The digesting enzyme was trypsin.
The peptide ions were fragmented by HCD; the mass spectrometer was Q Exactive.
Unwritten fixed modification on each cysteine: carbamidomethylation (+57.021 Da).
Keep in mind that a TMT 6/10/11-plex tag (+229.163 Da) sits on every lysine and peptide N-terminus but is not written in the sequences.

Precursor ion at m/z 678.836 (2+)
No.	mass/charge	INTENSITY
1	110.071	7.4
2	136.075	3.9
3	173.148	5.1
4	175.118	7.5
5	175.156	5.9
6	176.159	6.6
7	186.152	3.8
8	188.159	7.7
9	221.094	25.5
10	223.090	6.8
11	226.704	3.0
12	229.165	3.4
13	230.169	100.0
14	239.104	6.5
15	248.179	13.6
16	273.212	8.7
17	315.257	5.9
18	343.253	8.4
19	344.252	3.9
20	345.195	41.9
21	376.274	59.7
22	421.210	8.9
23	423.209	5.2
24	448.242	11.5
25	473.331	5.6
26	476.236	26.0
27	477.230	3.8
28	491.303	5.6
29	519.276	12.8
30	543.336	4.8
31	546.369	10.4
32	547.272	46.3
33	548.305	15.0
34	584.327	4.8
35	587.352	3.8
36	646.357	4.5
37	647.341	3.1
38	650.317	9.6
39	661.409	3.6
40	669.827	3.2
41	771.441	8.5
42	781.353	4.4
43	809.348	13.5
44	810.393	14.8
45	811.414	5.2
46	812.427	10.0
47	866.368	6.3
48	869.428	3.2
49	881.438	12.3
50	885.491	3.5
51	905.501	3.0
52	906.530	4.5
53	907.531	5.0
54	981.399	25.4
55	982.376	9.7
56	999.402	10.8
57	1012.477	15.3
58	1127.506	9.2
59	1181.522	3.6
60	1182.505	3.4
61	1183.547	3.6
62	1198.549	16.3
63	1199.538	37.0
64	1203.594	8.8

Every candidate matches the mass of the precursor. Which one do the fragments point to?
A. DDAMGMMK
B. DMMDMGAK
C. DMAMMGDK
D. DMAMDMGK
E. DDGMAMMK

C. Matched b and y ions per candidate: 4 for A, 6 for B, 10 for C, 8 for D and 4 for E.

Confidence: very high, 99%
Fragment matches: y1+ +K 376.27 | y2+ +D 491.30 | y6+ 881.44 | y7+ +M 1012.48 | b1+ +D 345.20 | b2+ +M 476.24 | b3+ +A 547.27 | b5+ +MM 809.35 | b6+ +G 866.37 | b7+ +D 981.40 | a2+ 448.24 | a3+ 519.28 | a5+ 781.35 | parent-H2O++ 669.83 | tag ion 230.17